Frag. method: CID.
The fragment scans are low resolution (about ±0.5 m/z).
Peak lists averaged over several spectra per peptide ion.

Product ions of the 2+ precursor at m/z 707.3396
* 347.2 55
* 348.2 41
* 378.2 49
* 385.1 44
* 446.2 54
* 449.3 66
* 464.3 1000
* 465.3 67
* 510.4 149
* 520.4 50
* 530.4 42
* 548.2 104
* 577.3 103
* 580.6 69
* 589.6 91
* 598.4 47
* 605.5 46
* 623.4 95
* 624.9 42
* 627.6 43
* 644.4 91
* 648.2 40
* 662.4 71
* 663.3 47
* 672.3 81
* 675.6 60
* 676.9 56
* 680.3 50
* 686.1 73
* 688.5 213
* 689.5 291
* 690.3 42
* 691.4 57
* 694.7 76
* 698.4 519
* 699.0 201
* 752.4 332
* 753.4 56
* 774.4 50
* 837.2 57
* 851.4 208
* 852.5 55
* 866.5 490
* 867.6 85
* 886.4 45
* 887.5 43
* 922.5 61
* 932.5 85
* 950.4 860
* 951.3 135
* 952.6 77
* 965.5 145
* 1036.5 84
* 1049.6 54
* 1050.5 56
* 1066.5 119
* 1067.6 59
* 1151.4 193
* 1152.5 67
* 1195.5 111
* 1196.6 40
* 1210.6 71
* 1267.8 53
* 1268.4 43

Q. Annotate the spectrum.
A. 378.2 b3 | 446.2 y4-H2O | 449.3 b4 | 464.3 y4 | 465.3 y4 M+1 | 548.2 b5 | 577.3 y5 | 680.3 a6 | 698.4 p-H2O++ | 837.2 b7 | 866.5 y7 | 867.6 y7 M+1 | 932.5 b8-H2O | 950.4 b8 | 951.3 b8 M+1 | 965.5 y8 | 1036.5 y9 | 1151.4 y10 | 1152.5 y10 M+1 | 1210.6 b10

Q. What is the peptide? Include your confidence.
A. VYDAVC[+57.0215]EIPYGK - 99%

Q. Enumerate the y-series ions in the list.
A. y4, y5, y7, y8, y9 and y10.